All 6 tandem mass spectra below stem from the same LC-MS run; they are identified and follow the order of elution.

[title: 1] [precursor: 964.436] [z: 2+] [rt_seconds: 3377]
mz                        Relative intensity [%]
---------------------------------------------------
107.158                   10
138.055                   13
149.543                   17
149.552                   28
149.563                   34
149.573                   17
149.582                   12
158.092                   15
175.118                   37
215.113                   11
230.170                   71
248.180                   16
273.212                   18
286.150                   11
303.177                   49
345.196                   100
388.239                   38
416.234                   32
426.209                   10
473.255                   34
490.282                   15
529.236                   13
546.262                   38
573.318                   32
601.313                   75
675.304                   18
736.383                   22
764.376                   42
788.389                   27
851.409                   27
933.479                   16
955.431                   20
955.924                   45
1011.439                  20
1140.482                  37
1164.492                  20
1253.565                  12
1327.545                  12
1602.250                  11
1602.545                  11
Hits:
1) (tmt)-DAGQYSC(cam)EIENEAGR (confidence 99%)
Modified residues: a TMT 6/10/11-plex tag on the N-terminus and carbamidomethylation on C7 | Monoisotopic mass: 1926.8581 Da | Intensity explained: 79% | Cleavages seen: 12 of 14 | Neutral mass: 1926.857 Da
Explained peaks:
y1-NH3	158.092
y1	175.118
y2-NH3	215.113
tag ion	230.170
y3-NH3	286.150
y3	303.177
b1	345.196
a2	388.239
b2	416.234
b3	473.255
y5-NH3	529.236
y5	546.262
a4	573.318
b4	601.313
y6	675.304
a5	736.383
b5	764.376
y7	788.389
b6	851.409
p-H2O^2+	955.431
p-NH3^2+	955.924
b7	1011.439
b8	1140.482
y10	1164.492
b9	1253.565
y11	1327.545

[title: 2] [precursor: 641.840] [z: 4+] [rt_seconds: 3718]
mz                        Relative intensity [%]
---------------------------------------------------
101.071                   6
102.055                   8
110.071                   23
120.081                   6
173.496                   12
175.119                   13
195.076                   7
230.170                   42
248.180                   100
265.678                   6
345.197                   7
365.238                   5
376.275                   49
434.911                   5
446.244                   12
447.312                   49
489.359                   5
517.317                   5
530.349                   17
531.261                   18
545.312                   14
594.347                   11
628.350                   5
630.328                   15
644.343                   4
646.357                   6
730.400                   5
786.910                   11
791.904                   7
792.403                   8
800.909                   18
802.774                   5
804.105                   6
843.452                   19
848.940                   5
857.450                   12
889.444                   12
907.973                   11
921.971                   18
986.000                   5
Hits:
1) (tmt)-DTVTQDNGIRPSSLEQM(ox)AK(tmt) (confidence 99%)
Modified residues: a TMT 6/10/11-plex tag on the N-terminus, oxidation on M17 and a TMT 6/10/11-plex tag on K19 | Monoisotopic mass: 2563.3318 Da | Intensity explained: 53% | Cleavages seen: 11 of 18 | Protein: Trifunctional enzyme subunit beta, mitochondrial (HADHB, A0A8D1ME30) | Position in protein: 310-328 | Species: Sus scrofa | Neutral mass: 2563.331 Da
Explained peaks:
imm. Q	101.071
imm. E	102.055
tag ion	230.170
b1	345.197
y1	376.275
b2	446.244
y2	447.312
a3	517.317
y3-CH4SO	530.349
b3	545.312
y3	594.347
b4-H2O	628.350
b4	646.357
b13-H2O^2+	791.904
b13-H2O^2+ iso1	792.403
b13^2+	800.909
b14-NH3^2+	848.940
b14^2+	857.450
b6	889.444
b15^2+	921.971
b16^2+	986.000

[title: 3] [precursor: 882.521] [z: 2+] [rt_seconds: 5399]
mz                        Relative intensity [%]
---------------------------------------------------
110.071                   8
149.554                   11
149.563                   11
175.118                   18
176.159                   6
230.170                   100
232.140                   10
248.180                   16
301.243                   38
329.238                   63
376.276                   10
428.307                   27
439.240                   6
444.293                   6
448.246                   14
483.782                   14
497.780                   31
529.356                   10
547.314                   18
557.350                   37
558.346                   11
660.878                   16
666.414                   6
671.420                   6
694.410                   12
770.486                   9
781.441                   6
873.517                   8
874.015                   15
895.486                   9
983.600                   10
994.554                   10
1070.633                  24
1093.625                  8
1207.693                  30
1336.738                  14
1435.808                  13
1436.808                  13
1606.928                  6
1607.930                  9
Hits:
1) (tmt)-VVEHSNVVINLVGR (confidence 99%)
Modified residues: a TMT 6/10/11-plex tag on the N-terminus | Monoisotopic mass: 1763.0257 Da | Intensity explained: 83% | Cleavages seen: 11 of 13 | Neutral mass: 1763.027 Da
Explained peaks:
imm. H	110.071
y1	175.118
tag ion	230.170
y2	232.140
a1	301.243
b1	329.238
b2	428.307
y4	444.293
b7^2+	497.780
a3	529.356
b8^2+	547.314
b3	557.350
b10^2+	660.878
a4	666.414
y6	671.420
b4	694.410
y7	770.486
b5	781.441
p-H2O^2+	873.517
p-NH3^2+	874.015
b6	895.486
y9	983.600
b7	994.554
y10	1070.633
b8	1093.625
y11	1207.693
y12	1336.738
y13	1435.808
y13 iso1	1436.808

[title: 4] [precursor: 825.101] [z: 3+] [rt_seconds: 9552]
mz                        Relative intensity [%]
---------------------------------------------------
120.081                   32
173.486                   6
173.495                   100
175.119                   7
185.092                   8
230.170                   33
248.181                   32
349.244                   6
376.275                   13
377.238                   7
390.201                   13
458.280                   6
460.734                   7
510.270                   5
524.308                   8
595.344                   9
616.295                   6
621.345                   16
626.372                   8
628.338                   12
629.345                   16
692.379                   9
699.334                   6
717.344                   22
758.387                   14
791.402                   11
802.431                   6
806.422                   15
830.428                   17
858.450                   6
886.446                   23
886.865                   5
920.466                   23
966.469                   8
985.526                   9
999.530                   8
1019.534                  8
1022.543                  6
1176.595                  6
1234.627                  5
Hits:
1) (tmt)-AQEAEQLLQGPLGDQYQTVR (confidence 90%)
Modified residues: a TMT 6/10/11-plex tag on the N-terminus | Monoisotopic mass: 2472.2812 Da | Intensity explained: 22% | Cleavages seen: 7 of 19 | Neutral mass: 2472.281 Da
Explained peaks:
y1	175.119
tag ion	230.170
b4	629.345
b5	758.387
y15^2+	858.450
b6	886.446
y8	966.469
b7	999.530
y10	1176.595

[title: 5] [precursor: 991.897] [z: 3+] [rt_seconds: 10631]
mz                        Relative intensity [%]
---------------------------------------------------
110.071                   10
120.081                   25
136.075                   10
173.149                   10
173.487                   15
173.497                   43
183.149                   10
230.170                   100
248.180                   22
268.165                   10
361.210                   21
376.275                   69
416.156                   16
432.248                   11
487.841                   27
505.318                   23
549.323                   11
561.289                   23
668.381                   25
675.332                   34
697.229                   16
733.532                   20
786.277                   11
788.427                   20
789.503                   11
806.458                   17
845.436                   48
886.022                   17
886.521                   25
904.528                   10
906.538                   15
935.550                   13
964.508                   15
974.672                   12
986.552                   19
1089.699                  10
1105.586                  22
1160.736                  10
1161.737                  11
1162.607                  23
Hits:
1) (tmt)-MAENLGFLGPLQNQAADQIK(tmt)K(tmt) (confidence 99%)
Modified residues: a TMT 6/10/11-plex tag on the N-terminus, a TMT 6/10/11-plex tag on K20 and a TMT 6/10/11-plex tag on K21 | Monoisotopic mass: 2972.6726 Da | Intensity explained: 57% | Cleavages seen: 12 of 20 | Neutral mass: 2972.669 Da
Explained peaks:
imm. F	120.081
tag ion	230.170
int. LGP	268.165
b1	361.210
y1	376.275
b2	432.248
y4^2+	487.841
b3	561.289
b4	675.332
y2	733.532
b6	845.436
y12^2+	906.538
y4	974.672
y5	1089.699
b8	1105.586
y6	1160.736
y6 iso1	1161.737
b9	1162.607

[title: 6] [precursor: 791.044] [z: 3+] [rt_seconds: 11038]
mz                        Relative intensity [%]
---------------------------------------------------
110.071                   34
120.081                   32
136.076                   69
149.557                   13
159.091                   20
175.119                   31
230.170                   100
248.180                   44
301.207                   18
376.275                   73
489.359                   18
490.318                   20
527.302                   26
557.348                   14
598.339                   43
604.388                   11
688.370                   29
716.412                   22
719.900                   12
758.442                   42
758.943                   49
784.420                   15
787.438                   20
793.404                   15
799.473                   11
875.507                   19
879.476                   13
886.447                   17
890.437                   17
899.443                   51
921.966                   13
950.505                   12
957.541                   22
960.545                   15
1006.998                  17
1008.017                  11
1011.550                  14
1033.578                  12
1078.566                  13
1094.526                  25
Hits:
1) (tmt)-APEAWDYSQGFVNEEMIR (confidence 90%)
Modified residues: a TMT 6/10/11-plex tag on the N-terminus | Monoisotopic mass: 2370.1153 Da | Intensity explained: 42% | Cleavages seen: 8 of 17 | Neutral mass: 2370.110 Da
Explained peaks:
imm. F	120.081
imm. Y	136.076
imm. W	159.091
y1	175.119
tag ion	230.170
b1	301.207
b3	527.302
b4	598.339
b5	784.420
y7	890.437
b6	899.443
y9	1094.526

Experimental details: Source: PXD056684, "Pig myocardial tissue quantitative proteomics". Organism(s): Sus scrofa domesticus. Experimental condition: strain: Large White; material: myocardial tissue. Digestion enzyme: trypsin. Fragment spectra were generated by HCD and measured on Orbitrap Fusion.